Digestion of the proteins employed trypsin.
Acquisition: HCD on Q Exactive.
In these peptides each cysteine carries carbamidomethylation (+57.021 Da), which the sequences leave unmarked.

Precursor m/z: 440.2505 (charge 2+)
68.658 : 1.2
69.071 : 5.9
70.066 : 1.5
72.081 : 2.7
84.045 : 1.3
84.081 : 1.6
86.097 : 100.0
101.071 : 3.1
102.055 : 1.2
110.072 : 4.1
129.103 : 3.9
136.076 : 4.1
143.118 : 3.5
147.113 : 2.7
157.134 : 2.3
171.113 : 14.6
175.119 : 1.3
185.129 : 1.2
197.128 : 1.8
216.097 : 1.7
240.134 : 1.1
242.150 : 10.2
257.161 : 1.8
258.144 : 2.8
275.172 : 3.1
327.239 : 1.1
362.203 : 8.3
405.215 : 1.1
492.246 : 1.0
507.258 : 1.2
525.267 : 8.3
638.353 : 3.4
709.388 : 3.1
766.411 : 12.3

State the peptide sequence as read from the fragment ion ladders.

Precursor (2+) at m/z 440.2505: neutral mass 878.486 Da.

y fragments, read from the C-terminus, starting with one water and one proton (19.018):
y1 147.113: +128.095 = K
y2 275.172: +128.059 = Q
y3 362.203: +87.031 = S
y4 525.267: +163.064 = Y
y5 638.353: +113.086 = L/I
y6 709.388: +71.035 = A
y7 766.411: +57.023 = G
Gap from the last y ion to MH+: 113.08 = L/I

Starting from a proton (1.007), the b series reads from the N-terminus:
b2 171.113: +170.106 = a gap consistent with A + V, or G + L/I
b3 242.150: +71.037 = A

The match is IGALYSQK (calculated mass 878.486 Da). The masses do not tell L from I, so that choice is not read from the ladders.

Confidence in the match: almost certain
Identified fragments: L/I immonium 86.10, b2 171.11, y7 766.41, b3 242.15, y3 362.20, y4 525.27, Y immonium 136.08, y1-H2O 129.10, a2 143.12, y5 638.35, y6 709.39, Q immonium 101.07, y2 275.17, y2-NH3 258.14, y1 147.11, int(AL-CO) 157.13, y2-H2O 257.16, int(SQ) 216.10, K-NH3 immonium 84.08, Q-NH3 immonium 84.05, int(AL) 185.13, y4-H2O 507.26, int(GALY) 405.22, int(LYSQ) 492.25